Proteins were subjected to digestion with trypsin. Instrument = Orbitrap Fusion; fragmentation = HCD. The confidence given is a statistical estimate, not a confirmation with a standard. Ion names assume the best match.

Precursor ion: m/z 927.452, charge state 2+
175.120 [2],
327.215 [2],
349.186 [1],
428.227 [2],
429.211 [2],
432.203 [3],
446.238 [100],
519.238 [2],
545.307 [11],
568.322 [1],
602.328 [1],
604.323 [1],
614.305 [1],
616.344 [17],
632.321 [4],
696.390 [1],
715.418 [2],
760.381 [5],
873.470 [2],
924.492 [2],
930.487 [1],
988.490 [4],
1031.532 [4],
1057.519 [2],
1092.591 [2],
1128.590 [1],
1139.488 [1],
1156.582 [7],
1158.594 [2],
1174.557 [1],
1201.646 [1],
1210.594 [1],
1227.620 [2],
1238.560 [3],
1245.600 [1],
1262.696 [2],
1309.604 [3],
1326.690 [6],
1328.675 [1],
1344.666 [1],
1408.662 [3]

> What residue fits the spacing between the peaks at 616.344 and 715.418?
The gap comes to 99.074. The residue that fits is valine (V), residue mass 99.068.

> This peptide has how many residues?
Its length is 16 residues.

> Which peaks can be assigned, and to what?
m/z 175.12: y1
m/z 349.19: y3
m/z 446.24: y4
m/z 545.31: y5
m/z 616.34: y6
m/z 715.42: y7
m/z 432.20: b3
m/z 519.24: b4
m/z 632.32: b5
m/z 760.38: b6
m/z 873.47: b7
m/z 988.49: b8
m/z 1139.49: b9
m/z 1238.56: b10
m/z 1309.60: b11
m/z 1408.66: b12
m/z 428.23: y4-H2O
m/z 429.21: y4-NH3
m/z 568.32: b5-CH4SO
m/z 614.31: b5-H2O
m/z 924.49: b8-CH4SO
m/z 1174.56: b10-CH4SO
m/z 1245.60: b11-CH4SO
m/z 1344.67: b12-CH4SO
m/z 604.32: a5

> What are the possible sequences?
RM[Oxidation]QSLQLDC[Trioxidation]VAVPSSR (90%)